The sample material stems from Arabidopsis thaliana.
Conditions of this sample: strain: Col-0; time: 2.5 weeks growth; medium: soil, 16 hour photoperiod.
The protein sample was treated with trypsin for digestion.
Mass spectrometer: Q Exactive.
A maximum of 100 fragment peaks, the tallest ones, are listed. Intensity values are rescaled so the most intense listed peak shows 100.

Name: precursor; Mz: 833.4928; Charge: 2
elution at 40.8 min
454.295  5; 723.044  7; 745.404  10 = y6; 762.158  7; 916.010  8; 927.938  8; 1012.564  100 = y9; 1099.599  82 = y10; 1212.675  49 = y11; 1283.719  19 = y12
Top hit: VIAVALSPVAPC[Carbamidomethyl]LSLR
Confidence in the match: high, 90%
PTMs: carbamidomethylation on C12; Molecular formula: C75H132N20O20S; Precursor mass error: +3.8 ppm; Bond coverage: 5 of 15; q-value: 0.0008; Observed mass: 1664.971 Da